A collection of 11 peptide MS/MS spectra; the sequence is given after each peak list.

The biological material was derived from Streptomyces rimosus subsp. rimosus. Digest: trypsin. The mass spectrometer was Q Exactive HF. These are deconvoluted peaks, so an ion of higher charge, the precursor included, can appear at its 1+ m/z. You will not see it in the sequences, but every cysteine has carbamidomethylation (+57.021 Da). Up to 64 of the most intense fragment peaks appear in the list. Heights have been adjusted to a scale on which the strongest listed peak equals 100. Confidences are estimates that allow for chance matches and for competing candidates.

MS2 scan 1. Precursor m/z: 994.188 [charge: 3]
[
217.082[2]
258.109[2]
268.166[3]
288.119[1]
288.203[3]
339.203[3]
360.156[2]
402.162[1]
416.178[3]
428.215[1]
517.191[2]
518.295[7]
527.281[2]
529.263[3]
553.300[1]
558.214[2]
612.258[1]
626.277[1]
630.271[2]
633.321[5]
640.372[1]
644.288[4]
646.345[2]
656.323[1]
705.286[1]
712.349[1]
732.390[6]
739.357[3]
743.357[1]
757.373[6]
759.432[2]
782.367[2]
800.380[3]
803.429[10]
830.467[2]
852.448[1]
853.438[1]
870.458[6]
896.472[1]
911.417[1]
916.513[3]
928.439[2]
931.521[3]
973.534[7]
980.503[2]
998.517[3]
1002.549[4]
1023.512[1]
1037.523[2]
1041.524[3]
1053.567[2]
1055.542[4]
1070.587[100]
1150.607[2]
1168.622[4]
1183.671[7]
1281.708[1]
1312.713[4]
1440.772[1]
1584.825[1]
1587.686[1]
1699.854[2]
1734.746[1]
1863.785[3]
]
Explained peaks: [(288.203, "y2"), (518.295, "y4"), (633.321, "y5"), (732.390, "y6"), (803.429, "y7"), (916.513, "y8"), (973.534, "y9"), (1070.587, "y10"), (1183.671, "y11"), (1312.713, "y12"), (1440.772, "y13"), (1584.825, "y15"), (1699.854, "y16"), (217.082, "b2"), (288.119, "b3"), (416.178, "b4"), (529.263, "b5"), (644.288, "b6"), (757.373, "b7"), (870.458, "b8"), (998.517, "b9"), (1055.542, "b10"), (1168.622, "b11"), (1281.708, "b12"), (1053.567, "y10-NH3"), (527.281, "y10-NH3 2+"), (626.277, "b6-H2O"), (739.357, "b7-H2O"), (852.448, "b8-H2O"), (853.438, "b8-NH3"), (980.503, "b9-H2O"), (1037.523, "b10-H2O"), (1150.607, "b11-H2O"), (258.109, "internal-QE"), (268.166, "internal-IPG"), (339.203, "internal-PGLA"), (402.162, "internal-GSQE"), (428.215, "internal-DAQL"), (553.300, "internal-PGLAVD")]
Peptide: TDAQLDLLQGLLDGSQEIPGLAVDTELR
Confidence in the match: 0.99
Elemental formula: C128H214N34O47 | Monoisotopic mass: 2979.5401 Da | Protein match: Aminopeptidase N (pepN5, A0ABY3Z653)

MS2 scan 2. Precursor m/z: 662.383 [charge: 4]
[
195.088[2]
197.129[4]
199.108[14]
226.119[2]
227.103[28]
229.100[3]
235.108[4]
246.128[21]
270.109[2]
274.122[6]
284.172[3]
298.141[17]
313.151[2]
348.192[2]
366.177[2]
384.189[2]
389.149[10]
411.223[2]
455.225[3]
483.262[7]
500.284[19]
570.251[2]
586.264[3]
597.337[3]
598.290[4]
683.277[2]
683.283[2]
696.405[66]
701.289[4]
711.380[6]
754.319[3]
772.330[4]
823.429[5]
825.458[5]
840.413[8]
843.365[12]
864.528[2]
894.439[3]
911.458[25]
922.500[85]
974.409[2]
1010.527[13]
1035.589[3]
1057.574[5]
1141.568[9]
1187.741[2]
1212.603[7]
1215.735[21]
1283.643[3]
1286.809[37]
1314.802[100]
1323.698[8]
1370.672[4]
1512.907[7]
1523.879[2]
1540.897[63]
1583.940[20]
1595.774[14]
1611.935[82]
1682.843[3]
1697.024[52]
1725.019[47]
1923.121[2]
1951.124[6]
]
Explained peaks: [(500.284, "y4"), (696.405, "y6"), (922.500, "y8"), (1035.589, "y9"), (1215.735, "b12"), (1314.802, "b13"), (1540.897, "b15"), (1611.935, "b16"), (1725.019, "b17"), (1951.124, "b19"), (1523.879, "b15-NH3"), (1187.741, "a12"), (1286.809, "a13"), (1512.907, "a15"), (1583.940, "a16"), (1697.024, "a17"), (1923.121, "a19"), (197.129, "internal-VP"), (199.108, "internal-PE-CO"), (227.103, "internal-PE"), (298.141, "internal-PEA"), (411.223, "internal-PEAL")]
Peptide: RVAPLSVRPAPAVPEALPEPVPERV
Confidence in the match: 0.90
Elemental formula: C120H200N34O33 | Monoisotopic mass: 2645.5017 Da | Protein match: Glycosyl transferase family 2 (SRIMR7_08420, A0ABY3YVV1)

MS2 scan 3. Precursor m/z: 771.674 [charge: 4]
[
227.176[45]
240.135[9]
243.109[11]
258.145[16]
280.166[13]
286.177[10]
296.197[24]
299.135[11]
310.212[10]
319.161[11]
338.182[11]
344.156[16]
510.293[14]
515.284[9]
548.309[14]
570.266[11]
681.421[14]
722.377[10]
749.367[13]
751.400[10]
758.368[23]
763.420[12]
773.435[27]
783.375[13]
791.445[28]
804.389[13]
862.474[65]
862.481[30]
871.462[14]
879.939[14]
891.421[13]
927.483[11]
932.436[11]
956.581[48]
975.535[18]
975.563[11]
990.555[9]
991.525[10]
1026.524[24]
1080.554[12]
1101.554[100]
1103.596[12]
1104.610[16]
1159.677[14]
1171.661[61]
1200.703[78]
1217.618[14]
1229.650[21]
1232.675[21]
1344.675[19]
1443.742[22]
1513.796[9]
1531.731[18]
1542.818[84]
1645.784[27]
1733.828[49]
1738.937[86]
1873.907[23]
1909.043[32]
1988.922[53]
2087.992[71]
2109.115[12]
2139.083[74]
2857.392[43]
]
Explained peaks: [(804.389, "y8"), (891.421, "y9"), (1101.554, "y11"), (1229.650, "y12"), (1344.675, "y13"), (1443.742, "y14"), (722.377, "y14 2+"), (1542.818, "y15"), (1738.937, "y17"), (1909.043, "y19"), (990.555, "y20 2+"), (2109.115, "y21"), (338.182, "b3"), (791.445, "b8"), (862.481, "b9"), (975.563, "b10"), (1104.610, "b11"), (1232.675, "b13"), (773.435, "b8-H2O"), (240.135, "internal-LSG-H2O"), (258.145, "internal-LSG"), (286.177, "internal-LAT"), (296.197, "internal-PVV"), (310.212, "internal-VPL"), (510.293, "internal-PVVVD")]
Peptide: THVPLATAALEAGLPVVVDKPLSGTAAEAER
Confidence in the match: 0.99
Elemental formula: C136H227N37O44 | Monoisotopic mass: 3082.6663 Da | Protein match: Oxidoreductase YdgJ (ydgJ, A0ABY3Z647)

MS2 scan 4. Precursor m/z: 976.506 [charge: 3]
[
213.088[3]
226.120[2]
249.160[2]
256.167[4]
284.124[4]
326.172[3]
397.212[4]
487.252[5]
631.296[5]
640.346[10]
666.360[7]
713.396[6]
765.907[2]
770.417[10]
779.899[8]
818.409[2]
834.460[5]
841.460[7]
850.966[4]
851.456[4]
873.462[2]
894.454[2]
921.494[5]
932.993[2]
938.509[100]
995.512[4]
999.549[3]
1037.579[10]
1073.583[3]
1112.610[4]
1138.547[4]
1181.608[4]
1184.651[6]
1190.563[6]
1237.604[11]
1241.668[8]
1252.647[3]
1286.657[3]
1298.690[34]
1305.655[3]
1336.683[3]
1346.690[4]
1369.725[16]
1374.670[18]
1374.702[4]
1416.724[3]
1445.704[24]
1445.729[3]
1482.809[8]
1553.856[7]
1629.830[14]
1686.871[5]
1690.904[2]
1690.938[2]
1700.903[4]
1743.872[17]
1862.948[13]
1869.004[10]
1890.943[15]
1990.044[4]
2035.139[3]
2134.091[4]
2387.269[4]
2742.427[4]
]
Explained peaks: [(713.396, "y7"), (770.417, "y8"), (841.460, "y9"), (938.509, "y10"), (1037.579, "y11"), (1184.651, "y12"), (1241.668, "y13"), (1298.690, "y14"), (1369.725, "y15"), (1482.809, "y16"), (1553.856, "y17"), (1690.904, "y18"), (999.549, "y21 2+"), (1336.683, "y27 2+"), (256.167, "b3"), (1138.547, "b11"), (1237.604, "b12"), (1374.670, "b13"), (1445.704, "b14"), (779.899, "b15 2+"), (1629.830, "b16"), (1686.871, "b17"), (1743.872, "b18"), (1890.943, "b19"), (995.512, "b20 2+"), (921.494, "y10-NH3"), (1862.948, "a19"), (226.120, "internal-PAG")]
Peptide: LAATTDEIDHAVHALAGGFVPAGPSGSPLR
Confidence in the match: 0.99
Elemental formula: C129H203N37O41 | Monoisotopic mass: 2926.4937 Da | Protein match: Aerobic cobaltochelatase subunit CobN (cobN, A0ABY3Z2L9)

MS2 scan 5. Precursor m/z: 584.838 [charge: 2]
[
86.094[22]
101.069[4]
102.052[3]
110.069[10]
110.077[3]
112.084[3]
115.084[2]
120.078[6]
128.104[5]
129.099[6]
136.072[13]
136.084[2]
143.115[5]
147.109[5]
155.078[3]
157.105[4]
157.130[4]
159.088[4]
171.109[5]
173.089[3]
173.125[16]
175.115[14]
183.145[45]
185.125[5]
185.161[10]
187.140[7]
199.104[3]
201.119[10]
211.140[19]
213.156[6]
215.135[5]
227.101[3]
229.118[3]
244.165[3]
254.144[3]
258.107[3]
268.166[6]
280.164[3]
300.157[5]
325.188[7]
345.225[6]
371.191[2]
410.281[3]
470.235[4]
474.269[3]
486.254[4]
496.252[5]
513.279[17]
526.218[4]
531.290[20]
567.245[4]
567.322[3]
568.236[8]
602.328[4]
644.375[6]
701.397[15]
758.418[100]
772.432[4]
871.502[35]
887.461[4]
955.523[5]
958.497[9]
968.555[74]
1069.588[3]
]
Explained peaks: [(345.225, "y3"), (474.269, "y4"), (531.290, "y5"), (644.375, "y6"), (701.397, "y7"), (758.418, "y8"), (871.502, "y9"), (968.555, "y10"), (513.279, "y5-H2O"), (280.164, "b3-H2O"), (268.166, "internal-PLG"), (300.157, "internal-LGE"), (325.188, "internal-PLGG")]
Peptide: VTPLGGLGEIGR
Confidence in the match: 0.99
Elemental formula: C51H89N15O16 | Monoisotopic mass: 1167.6612 Da | Protein match: Ribonuclease J (rnj, A0ABY3YXA4)

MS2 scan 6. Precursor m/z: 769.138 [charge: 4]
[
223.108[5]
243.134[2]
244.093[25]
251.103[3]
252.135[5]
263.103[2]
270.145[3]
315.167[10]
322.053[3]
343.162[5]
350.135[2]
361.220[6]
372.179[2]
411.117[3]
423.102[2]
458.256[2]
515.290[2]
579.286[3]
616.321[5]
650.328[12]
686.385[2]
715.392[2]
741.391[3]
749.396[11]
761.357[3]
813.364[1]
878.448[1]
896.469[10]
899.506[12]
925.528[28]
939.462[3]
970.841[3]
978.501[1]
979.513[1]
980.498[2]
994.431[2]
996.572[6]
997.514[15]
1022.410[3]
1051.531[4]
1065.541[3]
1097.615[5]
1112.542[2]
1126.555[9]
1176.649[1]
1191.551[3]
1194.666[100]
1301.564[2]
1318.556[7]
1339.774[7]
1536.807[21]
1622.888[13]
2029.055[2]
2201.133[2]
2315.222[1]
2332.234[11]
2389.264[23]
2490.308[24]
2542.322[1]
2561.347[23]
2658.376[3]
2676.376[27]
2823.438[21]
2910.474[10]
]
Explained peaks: [(361.220, "y3"), (686.385, "y6"), (899.506, "y8"), (1339.774, "y12"), (1622.888, "y15"), (2332.234, "y22"), (2389.264, "y23"), (2490.308, "y24"), (2561.347, "y25"), (2676.376, "y26"), (2823.438, "y27"), (2910.474, "y28"), (251.103, "b2"), (997.514, "y9-NH3"), (2315.222, "y22-NH3"), (2658.376, "y26-H2O"), (223.108, "a2"), (350.135, "internal-SFD")]
Peptide: YSFDATGPAGNRVDPADVLIDGRPLDVSR
Confidence in the match: 0.90
Elemental formula: C133H209N39O45 | Monoisotopic mass: 3072.5265 Da | Protein match: Endonuclease YhcR (yhcR2, A0ABY3ZAI3)

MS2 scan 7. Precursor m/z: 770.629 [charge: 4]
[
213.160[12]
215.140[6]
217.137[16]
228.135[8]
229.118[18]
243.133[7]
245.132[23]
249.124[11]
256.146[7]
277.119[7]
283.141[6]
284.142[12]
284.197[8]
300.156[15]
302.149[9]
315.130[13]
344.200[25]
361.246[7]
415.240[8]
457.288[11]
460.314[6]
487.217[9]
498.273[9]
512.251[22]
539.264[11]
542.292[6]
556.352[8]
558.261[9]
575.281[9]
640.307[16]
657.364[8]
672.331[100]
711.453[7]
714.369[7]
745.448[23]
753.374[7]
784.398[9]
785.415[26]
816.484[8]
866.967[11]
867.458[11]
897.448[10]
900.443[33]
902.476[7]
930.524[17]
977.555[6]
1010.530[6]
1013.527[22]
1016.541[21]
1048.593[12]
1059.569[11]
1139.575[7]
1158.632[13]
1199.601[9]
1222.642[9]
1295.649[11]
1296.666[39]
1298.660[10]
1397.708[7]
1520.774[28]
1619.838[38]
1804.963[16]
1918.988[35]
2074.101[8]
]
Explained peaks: [(361.246, "y3"), (460.314, "y4"), (745.448, "y7"), (816.484, "y8"), (930.524, "y9"), (1059.569, "y10"), (1222.642, "y11"), (315.130, "b3"), (1397.708, "b13")]
Peptide: GQEVMLNEALNVVEAMEYENAGDIVTLK
Confidence in the match: 0.90
Elemental formula: C132H215N33O47S2 | Monoisotopic mass: 3078.4890 Da | Protein match: AAA ATPase forming ring-shaped complexes (arc, A0ABY3ZAC1)

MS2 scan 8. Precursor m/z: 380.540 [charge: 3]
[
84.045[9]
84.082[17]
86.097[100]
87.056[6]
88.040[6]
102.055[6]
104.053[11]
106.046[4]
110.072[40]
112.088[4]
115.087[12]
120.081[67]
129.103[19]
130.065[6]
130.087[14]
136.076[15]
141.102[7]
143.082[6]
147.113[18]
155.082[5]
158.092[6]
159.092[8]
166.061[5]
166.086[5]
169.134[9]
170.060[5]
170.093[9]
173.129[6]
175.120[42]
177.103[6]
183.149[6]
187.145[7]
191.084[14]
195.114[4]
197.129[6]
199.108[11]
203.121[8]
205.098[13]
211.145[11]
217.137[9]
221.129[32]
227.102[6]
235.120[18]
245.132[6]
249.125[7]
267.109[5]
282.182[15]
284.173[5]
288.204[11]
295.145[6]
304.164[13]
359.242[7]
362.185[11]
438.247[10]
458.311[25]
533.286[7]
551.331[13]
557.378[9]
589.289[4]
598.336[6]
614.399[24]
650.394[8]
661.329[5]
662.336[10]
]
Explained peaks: [(147.113, "y1"), (284.173, "y2"), (438.247, "y4"), (551.331, "y5"), (650.394, "y6"), (589.289, "b5"), (129.103, "y1-H2O"), (130.087, "y1-NH3"), (87.056, "a1"), (84.082, "immonium K-NH3"), (86.097, "immonium L/I"), (104.053, "immonium M"), (110.072, "immonium H")]
Peptide: NMIMVLGPHK
Confidence in the match: 0.99
Elemental formula: C50H86N14O12S2 | Monoisotopic mass: 1138.5991 Da | Protein match: Translation initiation factor IF-3 (infC, A0ABY3ZBD8)

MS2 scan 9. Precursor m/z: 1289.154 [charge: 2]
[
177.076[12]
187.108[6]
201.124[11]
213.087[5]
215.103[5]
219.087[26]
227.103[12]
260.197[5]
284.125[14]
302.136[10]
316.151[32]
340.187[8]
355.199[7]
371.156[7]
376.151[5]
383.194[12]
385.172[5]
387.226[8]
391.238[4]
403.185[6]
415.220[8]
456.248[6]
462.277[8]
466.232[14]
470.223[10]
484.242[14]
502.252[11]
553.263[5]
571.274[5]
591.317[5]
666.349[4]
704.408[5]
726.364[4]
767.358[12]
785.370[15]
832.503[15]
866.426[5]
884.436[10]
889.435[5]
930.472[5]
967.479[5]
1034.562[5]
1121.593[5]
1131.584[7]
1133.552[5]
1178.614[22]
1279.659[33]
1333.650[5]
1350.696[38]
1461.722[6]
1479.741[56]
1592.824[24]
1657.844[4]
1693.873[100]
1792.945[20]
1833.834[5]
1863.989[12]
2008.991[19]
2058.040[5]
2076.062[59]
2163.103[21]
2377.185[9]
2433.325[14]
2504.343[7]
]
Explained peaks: [(260.197, "y2"), (391.238, "y3"), (462.277, "y4"), (591.317, "y5"), (704.408, "y6"), (832.503, "y7"), (1034.562, "y9"), (1121.593, "y10"), (1178.614, "y11"), (1279.659, "y12"), (1350.696, "y13"), (1479.741, "y14"), (1592.824, "y15"), (1693.873, "y16"), (1792.945, "y17"), (1863.989, "y18"), (2076.062, "y20"), (2163.103, "y21"), (1131.584, "y22 2+"), (2377.185, "y23"), (201.124, "b2"), (316.151, "b3"), (415.220, "b4"), (502.252, "b5"), (785.370, "b8"), (884.436, "b9"), (1461.722, "y14-H2O"), (2058.040, "y20-H2O"), (484.242, "b5-H2O"), (767.358, "b8-H2O"), (866.426, "b9-H2O"), (967.479, "b10-H2O"), (387.226, "a4"), (187.108, "internal-VS"), (213.087, "internal-PD"), (215.103, "internal-VD"), (284.125, "internal-PDA"), (302.136, "internal-DVS"), (371.156, "internal-SPDA"), (383.194, "internal-PDAV")]
Peptide: TVDVSPDAVTIEATGSSDKLEAMLK
Confidence in the match: 0.99
Elemental formula: C109H185N27O42S | Monoisotopic mass: 2576.2891 Da | Protein match: Acetolactate synthase small subunit (ilvH, A0ABY3YXL2)

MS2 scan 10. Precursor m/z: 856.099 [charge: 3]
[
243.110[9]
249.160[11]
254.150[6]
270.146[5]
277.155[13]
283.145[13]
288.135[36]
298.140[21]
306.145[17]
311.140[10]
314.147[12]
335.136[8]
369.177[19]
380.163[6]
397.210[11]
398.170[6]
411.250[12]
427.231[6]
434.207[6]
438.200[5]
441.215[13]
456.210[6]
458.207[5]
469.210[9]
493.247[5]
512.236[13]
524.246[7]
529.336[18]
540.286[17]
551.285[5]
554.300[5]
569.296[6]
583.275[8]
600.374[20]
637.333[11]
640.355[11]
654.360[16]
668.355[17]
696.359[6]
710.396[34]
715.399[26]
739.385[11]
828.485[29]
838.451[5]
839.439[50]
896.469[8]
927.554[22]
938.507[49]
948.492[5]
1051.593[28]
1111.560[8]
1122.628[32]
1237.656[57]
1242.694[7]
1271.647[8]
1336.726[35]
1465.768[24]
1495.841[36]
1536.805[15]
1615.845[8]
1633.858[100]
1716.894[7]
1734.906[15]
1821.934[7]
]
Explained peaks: [(411.250, "y3"), (540.286, "y4"), (710.396, "y6"), (839.439, "y7"), (938.507, "y8"), (1051.593, "y9"), (1122.628, "y10"), (1237.656, "y11"), (1336.726, "y12"), (1465.768, "y13"), (1536.805, "y14"), (1633.858, "y15"), (1734.906, "y16"), (1821.934, "y17"), (306.145, "b3"), (469.210, "b4"), (1615.845, "y15-H2O"), (1716.894, "y16-H2O"), (288.135, "b3-H2O"), (441.215, "a4"), (249.160, "internal-YL-CO"), (270.146, "internal-TPA"), (277.155, "internal-YL"), (283.145, "internal-FY-CO"), (298.140, "internal-PAE"), (311.140, "internal-FY"), (380.163, "internal-SFY-H2O"), (397.210, "internal-PAEV"), (398.170, "internal-SFY"), (512.236, "internal-PAEVD"), (583.275, "internal-PAEVDA")]
Peptide: ASFYLYSTPAEVDALVEGLEHVR
Confidence in the match: 0.99
Elemental formula: C117H176N28O37 | Monoisotopic mass: 2565.2751 Da | Protein match: cysteine desulfurase (csd, A0ABY3Z8R4)

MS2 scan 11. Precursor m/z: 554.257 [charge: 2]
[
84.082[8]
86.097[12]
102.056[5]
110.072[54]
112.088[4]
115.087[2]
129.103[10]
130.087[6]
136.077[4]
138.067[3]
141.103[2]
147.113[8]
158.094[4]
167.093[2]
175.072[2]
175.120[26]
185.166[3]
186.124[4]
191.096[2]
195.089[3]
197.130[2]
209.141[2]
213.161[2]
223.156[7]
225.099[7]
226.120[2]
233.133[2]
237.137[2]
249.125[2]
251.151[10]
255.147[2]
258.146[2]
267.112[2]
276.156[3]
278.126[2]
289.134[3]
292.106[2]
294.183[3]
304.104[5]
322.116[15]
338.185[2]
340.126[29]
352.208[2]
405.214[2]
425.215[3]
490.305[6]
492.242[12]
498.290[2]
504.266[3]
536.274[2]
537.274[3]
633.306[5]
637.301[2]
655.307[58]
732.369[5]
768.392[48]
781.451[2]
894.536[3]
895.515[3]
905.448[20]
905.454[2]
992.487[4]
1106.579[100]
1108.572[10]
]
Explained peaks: [(175.120, "y1"), (405.214, "y3"), (492.242, "y4"), (655.307, "y5"), (768.392, "y6"), (905.448, "y7"), (992.487, "y8"), (340.126, "b3"), (158.094, "y1-NH3"), (637.301, "y5-H2O"), (322.116, "b3-H2O"), (175.072, "a2"), (223.156, "internal-HL-CO"), (225.099, "internal-SH"), (251.151, "internal-HL"), (338.185, "internal-SHL"), (86.097, "immonium L/I"), (102.056, "immonium E"), (110.072, "immonium H"), (112.088, "immonium R-NH3"), (136.077, "immonium Y")]
Peptide: DSHLYSTER
Confidence in the match: 0.99
Elemental formula: C46H70N14O18 | Monoisotopic mass: 1106.4993 Da | Protein match: Precorrin-4 C(11)-methyltransferase (cobM, A0ABY3Z4L9)